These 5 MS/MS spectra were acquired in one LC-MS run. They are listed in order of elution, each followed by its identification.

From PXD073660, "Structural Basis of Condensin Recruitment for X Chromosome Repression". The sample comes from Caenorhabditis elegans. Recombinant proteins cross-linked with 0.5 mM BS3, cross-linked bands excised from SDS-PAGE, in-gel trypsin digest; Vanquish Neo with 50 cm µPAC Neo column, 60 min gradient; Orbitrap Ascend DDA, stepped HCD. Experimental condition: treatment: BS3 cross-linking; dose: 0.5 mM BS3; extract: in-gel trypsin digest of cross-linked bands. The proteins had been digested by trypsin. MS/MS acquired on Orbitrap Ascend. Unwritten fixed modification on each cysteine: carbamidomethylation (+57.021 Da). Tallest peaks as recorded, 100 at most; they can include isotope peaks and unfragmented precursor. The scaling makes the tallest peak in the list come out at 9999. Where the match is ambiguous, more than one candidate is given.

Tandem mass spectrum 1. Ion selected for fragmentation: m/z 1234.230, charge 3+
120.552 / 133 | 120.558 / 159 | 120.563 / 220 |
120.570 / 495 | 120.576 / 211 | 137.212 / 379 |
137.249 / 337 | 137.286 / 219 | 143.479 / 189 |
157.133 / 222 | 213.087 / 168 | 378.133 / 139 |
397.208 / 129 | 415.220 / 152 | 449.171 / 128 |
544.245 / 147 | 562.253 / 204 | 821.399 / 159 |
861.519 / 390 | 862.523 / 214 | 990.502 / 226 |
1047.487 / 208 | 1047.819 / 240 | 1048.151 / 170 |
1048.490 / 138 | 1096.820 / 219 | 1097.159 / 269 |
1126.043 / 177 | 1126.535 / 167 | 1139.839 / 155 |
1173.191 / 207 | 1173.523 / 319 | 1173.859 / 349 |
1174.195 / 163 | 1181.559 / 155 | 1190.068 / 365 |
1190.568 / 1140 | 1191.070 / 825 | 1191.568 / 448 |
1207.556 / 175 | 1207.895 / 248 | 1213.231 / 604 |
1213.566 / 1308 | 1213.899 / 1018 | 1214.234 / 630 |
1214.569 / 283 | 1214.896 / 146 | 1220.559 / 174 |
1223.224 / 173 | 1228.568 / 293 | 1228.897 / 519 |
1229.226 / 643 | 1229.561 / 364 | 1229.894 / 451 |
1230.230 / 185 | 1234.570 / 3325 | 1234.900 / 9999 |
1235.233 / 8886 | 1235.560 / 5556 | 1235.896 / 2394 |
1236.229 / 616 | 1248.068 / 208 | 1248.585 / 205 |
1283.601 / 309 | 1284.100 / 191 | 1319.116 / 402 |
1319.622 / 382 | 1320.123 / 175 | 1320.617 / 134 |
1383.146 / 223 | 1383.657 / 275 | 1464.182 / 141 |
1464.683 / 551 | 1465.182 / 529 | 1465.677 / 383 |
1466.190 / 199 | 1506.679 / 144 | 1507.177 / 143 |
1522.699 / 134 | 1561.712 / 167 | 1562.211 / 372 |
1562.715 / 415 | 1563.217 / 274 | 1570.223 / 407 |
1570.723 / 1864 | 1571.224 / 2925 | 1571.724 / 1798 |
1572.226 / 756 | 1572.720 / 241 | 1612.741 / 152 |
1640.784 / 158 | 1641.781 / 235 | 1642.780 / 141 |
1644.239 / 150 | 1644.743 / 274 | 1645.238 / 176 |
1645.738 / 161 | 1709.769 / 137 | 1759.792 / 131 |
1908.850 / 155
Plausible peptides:
1. ALTEM[+15.9949]PDYQAADERPNNQPTTSTYGTANTENRK (confidence 99%)
Observed mass: 3699.668 Da
Ions assigned: a2 (157.133), internal-TEM[+15.9949] (378.133), b4-H2O (397.208), b4 (415.220), b5-H2O (544.245), b5 (562.253), y9 (990.502), y19 2+ (1047.487), y21-NH3 2+ (1181.559), y21 2+ (1190.068), parent-NH3 3+ (1228.568), parent-NH3 3+ isotope (1228.897), parent-NH3 3+ 2nd isotope (1229.226), parent-NH3 3+ 3rd isotope (1229.561), y26 2+ (1464.182), y28-NH3 2+ (1561.712), y28-NH3 2+ isotope (1562.211), y28-NH3 2+ 2nd isotope (1562.715), y28-NH3 2+ 3rd isotope (1563.217), y28 2+ (1570.223), y15 (1640.784), y15 isotope (1641.781), y15 2nd isotope (1642.780)

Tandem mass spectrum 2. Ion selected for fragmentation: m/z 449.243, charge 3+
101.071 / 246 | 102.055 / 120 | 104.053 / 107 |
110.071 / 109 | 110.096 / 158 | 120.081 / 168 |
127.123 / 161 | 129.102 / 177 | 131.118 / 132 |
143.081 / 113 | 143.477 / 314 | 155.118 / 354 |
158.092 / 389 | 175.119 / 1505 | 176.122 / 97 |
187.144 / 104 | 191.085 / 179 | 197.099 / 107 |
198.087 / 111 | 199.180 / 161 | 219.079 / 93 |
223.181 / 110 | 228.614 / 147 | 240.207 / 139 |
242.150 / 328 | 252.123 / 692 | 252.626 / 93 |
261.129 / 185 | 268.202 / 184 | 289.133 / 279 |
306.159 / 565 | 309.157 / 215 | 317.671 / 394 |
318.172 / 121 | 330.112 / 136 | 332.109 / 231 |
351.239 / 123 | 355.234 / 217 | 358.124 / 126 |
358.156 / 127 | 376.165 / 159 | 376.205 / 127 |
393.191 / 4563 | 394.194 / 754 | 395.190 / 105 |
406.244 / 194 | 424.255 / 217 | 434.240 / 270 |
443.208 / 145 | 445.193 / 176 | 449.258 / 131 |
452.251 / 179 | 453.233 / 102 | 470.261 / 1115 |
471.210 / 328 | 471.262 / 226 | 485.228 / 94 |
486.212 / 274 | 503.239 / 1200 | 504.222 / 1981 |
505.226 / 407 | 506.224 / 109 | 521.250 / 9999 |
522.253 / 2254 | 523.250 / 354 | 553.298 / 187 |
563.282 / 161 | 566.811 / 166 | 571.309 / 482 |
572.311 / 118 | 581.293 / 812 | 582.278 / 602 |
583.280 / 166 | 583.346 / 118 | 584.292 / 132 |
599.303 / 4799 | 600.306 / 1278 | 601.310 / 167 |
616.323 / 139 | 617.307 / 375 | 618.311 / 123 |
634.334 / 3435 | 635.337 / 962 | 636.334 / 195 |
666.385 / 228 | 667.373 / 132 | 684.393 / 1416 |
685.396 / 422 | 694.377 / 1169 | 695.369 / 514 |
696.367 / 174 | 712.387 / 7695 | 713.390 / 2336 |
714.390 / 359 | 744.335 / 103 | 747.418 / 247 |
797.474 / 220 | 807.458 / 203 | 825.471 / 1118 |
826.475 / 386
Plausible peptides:
1. ALEVGLELM[+15.9949]AQR (confidence 85%)
Observed mass: 1344.707 Da
Ions assigned: immonium Q (101.071), immonium E (102.055), immonium M (104.053), y1-NH3 (158.092), y1 (175.119), y1 isotope (176.122), internal-M[+15.9949]A-CO (191.085), internal-M[+15.9949]A (219.079), y4 2+ (261.129), y5-NH3 2+ (309.157), y5 2+ (317.671), y5 2+ isotope (318.172), b5-H2O (452.251), b5 (470.261), b5 isotope (471.262), y4-H2O (503.239), y4-NH3 (504.222), y4-NH3 isotope (505.226), y4 (521.250), y4 isotope (522.253), b6 (583.346), y5-NH3 (617.307), y5-NH3 isotope (618.311), y5 (634.334), y5 isotope (635.337), y5 2nd isotope (636.334), a7 (684.393), a7 isotope (685.396), b7-H2O (694.377), b7 (712.387), b7 isotope (713.390), b7 2nd isotope (714.390), a8 (797.474), b8-H2O (807.458), b8 (825.471), b8 isotope (826.475)

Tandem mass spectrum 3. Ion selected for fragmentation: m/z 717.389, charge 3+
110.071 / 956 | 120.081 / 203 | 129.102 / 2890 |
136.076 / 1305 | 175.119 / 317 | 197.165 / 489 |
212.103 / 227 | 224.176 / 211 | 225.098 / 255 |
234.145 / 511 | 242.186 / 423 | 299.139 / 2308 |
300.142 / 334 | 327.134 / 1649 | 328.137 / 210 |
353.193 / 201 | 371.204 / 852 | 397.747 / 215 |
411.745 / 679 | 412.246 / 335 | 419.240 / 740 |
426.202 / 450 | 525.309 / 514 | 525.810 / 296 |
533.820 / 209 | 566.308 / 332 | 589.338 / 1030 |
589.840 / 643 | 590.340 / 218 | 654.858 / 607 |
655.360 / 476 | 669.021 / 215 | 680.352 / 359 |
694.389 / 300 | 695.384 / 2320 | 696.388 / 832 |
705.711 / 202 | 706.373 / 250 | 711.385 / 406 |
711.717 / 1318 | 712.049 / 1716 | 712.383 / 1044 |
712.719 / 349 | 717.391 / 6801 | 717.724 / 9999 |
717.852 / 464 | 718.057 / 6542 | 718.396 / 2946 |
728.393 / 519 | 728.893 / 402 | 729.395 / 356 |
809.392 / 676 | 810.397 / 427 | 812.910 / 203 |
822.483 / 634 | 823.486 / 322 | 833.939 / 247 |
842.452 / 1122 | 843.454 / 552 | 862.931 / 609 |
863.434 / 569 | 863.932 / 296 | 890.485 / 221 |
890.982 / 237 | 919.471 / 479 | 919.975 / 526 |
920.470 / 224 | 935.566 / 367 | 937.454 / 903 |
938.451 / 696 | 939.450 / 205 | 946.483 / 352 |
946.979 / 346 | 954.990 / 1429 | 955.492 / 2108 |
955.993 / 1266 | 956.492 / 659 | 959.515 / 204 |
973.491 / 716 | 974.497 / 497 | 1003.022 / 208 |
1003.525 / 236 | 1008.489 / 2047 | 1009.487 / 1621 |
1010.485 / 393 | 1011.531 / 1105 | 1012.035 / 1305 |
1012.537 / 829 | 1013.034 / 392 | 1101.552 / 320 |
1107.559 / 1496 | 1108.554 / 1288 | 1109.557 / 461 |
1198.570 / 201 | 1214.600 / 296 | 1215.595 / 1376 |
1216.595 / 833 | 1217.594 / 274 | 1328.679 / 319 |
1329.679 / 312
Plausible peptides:
1. KLALTASHINQMFPNIHSK (confidence 99%)
Observed mass: 2149.145 Da
Ions assigned: immonium H (110.071), immonium F (120.081), y1-H2O (129.102), internal-PN (212.103), b2-H2O (224.176), internal-SH (225.098), y2 (234.145), b2 (242.186), y3-H2O (353.193), y3 (371.204), b8 2+ (411.745), b8 2+ isotope (412.246), b10 2+ (525.309), b10 2+ isotope (525.810), b11 2+ (589.338), b11 2+ isotope (589.840), b11 2+ 2nd isotope (590.340), b12 2+ (654.858), b12 2+ isotope (655.360), y6 (695.384), y6 isotope (696.388), parent-H2O 3+ (711.385), parent-NH3 3+ (711.717), parent-NH3 3+ isotope (712.049), parent-NH3 3+ 2nd isotope (712.383), parent-NH3 3+ 3rd isotope (712.719), parent 3+ (717.391), parent 3+ isotope (717.724), parent 3+ 2nd isotope (718.057), parent 3+ 3rd isotope (718.396), b13 2+ (728.393), b13 2+ isotope (728.893), b13 2+ 2nd isotope (729.395), b8 (822.483), b8 isotope (823.486), b15 2+ (833.939), y7 (842.452), y7 isotope (843.454), y15 2+ (862.931), y15 2+ isotope (863.434), y15 2+ 2nd isotope (863.932), b16 2+ (890.485), b16 2+ isotope (890.982), y16 2+ (919.471), y16 2+ isotope (919.975), y16 2+ 2nd isotope (920.470), b9 (935.566), y17-NH3 2+ (946.483), y17-NH3 2+ isotope (946.979), y17 2+ (954.990), y17 2+ isotope (955.492), y17 2+ 2nd isotope (955.993), y17 2+ 3rd isotope (956.492), y8 (973.491), y8 isotope (974.497), y18-NH3 2+ (1003.022), y18-NH3 2+ isotope (1003.525), y18 2+ (1011.531), y18 2+ isotope (1012.035), y18 2+ 2nd isotope (1012.537), y18 2+ 3rd isotope (1013.034), y9 (1101.552), y10-NH3 (1198.570), y10 (1215.595), y10 isotope (1216.595), y10 2nd isotope (1217.594), y11 (1328.679), y11 isotope (1329.679)

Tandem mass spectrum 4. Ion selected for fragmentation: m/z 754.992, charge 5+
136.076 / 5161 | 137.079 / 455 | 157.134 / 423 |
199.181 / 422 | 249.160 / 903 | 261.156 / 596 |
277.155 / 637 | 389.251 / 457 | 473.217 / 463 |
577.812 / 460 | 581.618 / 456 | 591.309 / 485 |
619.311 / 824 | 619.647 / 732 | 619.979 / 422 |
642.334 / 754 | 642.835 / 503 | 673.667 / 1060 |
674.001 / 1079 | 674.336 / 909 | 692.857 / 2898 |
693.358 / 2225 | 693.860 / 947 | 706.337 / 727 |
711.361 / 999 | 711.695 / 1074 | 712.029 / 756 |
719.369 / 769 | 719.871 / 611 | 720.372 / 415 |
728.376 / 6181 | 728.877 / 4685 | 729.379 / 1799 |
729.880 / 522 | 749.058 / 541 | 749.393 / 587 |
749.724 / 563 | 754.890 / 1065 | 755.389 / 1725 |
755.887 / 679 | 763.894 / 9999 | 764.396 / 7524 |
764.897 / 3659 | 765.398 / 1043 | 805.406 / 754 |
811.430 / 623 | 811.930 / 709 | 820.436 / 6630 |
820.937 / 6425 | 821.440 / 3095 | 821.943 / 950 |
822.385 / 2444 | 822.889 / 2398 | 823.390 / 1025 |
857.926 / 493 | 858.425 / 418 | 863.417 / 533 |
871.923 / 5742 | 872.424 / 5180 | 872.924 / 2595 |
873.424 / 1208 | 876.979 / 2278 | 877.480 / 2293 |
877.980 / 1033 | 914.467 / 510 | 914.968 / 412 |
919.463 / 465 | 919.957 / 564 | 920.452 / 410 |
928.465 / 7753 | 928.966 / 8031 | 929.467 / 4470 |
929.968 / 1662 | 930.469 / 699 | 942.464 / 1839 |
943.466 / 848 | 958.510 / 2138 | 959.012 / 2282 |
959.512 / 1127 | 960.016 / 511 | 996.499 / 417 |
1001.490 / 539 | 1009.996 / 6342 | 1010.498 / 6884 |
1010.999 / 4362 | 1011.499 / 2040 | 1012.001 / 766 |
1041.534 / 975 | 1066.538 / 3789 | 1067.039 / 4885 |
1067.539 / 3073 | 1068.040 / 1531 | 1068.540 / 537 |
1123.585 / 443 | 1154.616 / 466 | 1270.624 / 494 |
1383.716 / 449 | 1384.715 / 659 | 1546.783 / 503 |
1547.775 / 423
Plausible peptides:
1. AMNGVTEKDRPSVEEVIYLLAATELVHVDSDKNK (confidence 99%)
Observed mass: 3769.924 Da
Ions assigned: immonium Y (136.076), immonium Y isotope (137.079), internal-IY-CO (249.160), y2 (261.156), internal-IY (277.155), y3 (389.251), b5 (473.217), y10 2+ (577.812), b16 3+ (581.618), y5 (591.309), b17 3+ (619.311), b17 3+ isotope (619.647), b17 3+ 2nd isotope (619.979), y11 2+ (642.334), y11 2+ isotope (642.835), b18 3+ (673.667), b18 3+ isotope (674.001), b18 3+ 2nd isotope (674.336), y12 2+ (692.857), y12 2+ isotope (693.358), y12 2+ 2nd isotope (693.860), y6 (706.337), b19 3+ (711.361), b19 3+ isotope (711.695), b19 3+ 2nd isotope (712.029), y13-H2O 2+ (719.369), y13-H2O 2+ isotope (719.871), y13-H2O 2+ 2nd isotope (720.372), y13 2+ (728.376), y13 2+ isotope (728.877), y13 2+ 2nd isotope (729.379), y13 2+ 3rd isotope (729.880), b20 3+ (749.058), b20 3+ isotope (749.393), b20 3+ 2nd isotope (749.724), y14 2+ (763.894), y14 2+ isotope (764.396), y14 2+ 2nd isotope (764.897), y14 2+ 3rd isotope (765.398), y7 (805.406), y15-H2O 2+ (811.430), y15-NH3 2+ (811.930), y15 2+ (820.436), y15 2+ isotope (820.937), y15 2+ 2nd isotope (821.440), y15 2+ 3rd isotope (821.943), b15 2+ (822.385), b15 2+ isotope (822.889), b15 2+ 2nd isotope (823.390), b16-NH3 2+ (863.417), b16 2+ (871.923), b16 2+ isotope (872.424), b16 2+ 2nd isotope (872.924), b16 2+ 3rd isotope (873.424), y16 2+ (876.979), y16 2+ isotope (877.480), y16 2+ 2nd isotope (877.980), b17-H2O 2+ (919.463), b17-H2O 2+ isotope (919.957), b17-H2O 2+ 2nd isotope (920.452), b17 2+ (928.465), b17 2+ isotope (928.966), b17 2+ 2nd isotope (929.467), b17 2+ 3rd isotope (929.968), y8 (942.464), y8 isotope (943.466), y17 2+ (958.510), y17 2+ isotope (959.012), y17 2+ 2nd isotope (959.512), y17 2+ 3rd isotope (960.016), b18-NH3 2+ (1001.490), b18 2+ (1009.996), b18 2+ isotope (1010.498), b18 2+ 2nd isotope (1010.999), b18 2+ 3rd isotope (1011.499), y9 (1041.534), b19 2+ (1066.538), b19 2+ isotope (1067.039), b19 2+ 2nd isotope (1067.539), b19 2+ 3rd isotope (1068.040), y10 (1154.616), y12 (1384.715)

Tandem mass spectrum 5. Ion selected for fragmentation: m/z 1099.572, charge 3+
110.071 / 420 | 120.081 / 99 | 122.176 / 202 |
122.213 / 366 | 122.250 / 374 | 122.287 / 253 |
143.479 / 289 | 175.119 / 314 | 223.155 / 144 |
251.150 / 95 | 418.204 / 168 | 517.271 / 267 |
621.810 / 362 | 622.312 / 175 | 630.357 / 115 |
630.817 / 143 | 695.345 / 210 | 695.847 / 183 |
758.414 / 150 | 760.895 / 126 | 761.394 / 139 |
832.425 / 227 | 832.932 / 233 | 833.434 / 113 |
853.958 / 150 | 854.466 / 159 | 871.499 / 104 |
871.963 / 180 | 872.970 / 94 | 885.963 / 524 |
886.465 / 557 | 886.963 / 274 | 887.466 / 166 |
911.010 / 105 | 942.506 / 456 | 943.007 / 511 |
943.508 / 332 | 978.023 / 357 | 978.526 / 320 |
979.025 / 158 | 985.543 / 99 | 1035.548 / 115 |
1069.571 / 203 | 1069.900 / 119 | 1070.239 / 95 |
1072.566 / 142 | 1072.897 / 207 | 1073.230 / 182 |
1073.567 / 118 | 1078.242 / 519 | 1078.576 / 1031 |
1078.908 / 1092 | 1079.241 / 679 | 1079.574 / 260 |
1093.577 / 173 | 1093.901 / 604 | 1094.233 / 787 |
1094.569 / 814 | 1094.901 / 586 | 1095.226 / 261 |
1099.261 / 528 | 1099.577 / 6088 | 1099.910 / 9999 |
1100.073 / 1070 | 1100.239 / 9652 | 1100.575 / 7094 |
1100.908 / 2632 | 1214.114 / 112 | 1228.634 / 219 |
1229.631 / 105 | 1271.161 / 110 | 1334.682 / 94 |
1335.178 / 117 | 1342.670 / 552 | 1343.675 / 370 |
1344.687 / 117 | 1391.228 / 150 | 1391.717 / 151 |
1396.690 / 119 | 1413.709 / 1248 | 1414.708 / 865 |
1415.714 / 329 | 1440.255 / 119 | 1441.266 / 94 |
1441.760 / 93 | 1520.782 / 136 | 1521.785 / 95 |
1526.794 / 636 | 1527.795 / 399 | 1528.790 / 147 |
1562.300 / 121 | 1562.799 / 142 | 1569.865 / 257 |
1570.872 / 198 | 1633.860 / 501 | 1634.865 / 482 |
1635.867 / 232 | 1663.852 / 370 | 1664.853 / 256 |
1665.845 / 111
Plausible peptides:
1. M[+15.9949]GETVRPSSIVSFLLHIANENNLQIVQDR (confidence 99%)
Observed mass: 3295.694 Da
Ions assigned: immonium H (110.071), immonium F (120.081), y1 (175.119), internal-LH-CO (223.155), internal-LH (251.150), y3 (418.204), y4 (517.271), b12-H2O 2+ (621.810), b12-H2O 2+ isotope (622.312), y5 (630.357), b12 2+ (630.817), b13-H2O 2+ (695.345), b13-H2O 2+ isotope (695.847), y6 (758.414), b14 2+ (760.895), b14 2+ isotope (761.394), y14 2+ (832.425), y14 2+ isotope (832.932), y14 2+ 2nd isotope (833.434), y7 (871.499), b16 2+ (885.963), b16 2+ isotope (886.465), b16 2+ 2nd isotope (886.963), b16 2+ 3rd isotope (887.466), b17 2+ (942.506), b17 2+ isotope (943.007), b17 2+ 2nd isotope (943.508), b18 2+ (978.023), b18 2+ isotope (978.526), b18 2+ 2nd isotope (979.025), y8 (985.543), parent-CH4SO 3+ (1078.242), parent-CH4SO 3+ isotope (1078.576), parent-CH4SO 3+ 2nd isotope (1078.908), parent-CH4SO 3+ 3rd isotope (1079.241), parent-H2O 3+ (1093.577), parent-NH3 3+ (1093.901), parent-NH3 3+ isotope (1094.233), parent-NH3 3+ 2nd isotope (1094.569), parent-NH3 3+ 3rd isotope (1094.901), parent 3+ (1099.577), parent 3+ isotope (1099.910), parent 3+ 2nd isotope (1100.239), parent 3+ 3rd isotope (1100.575), y10 (1228.634), y10 isotope (1229.631), y11 (1342.670), y11 isotope (1343.675), y11 2nd isotope (1344.687), y12-NH3 (1396.690), y12 (1413.709), y12 isotope (1414.708), y12 2nd isotope (1415.714), b26 2+ (1440.255), b14 (1520.782), b14 isotope (1521.785), y13 (1526.794), y13 isotope (1527.795), y13 2nd isotope (1528.790), b15-CH4SO (1569.865), b15-CH4SO isotope (1570.872), b15 (1633.860), b15 isotope (1634.865), b15 2nd isotope (1635.867), y14 (1663.852), y14 isotope (1664.853), y14 2nd isotope (1665.845)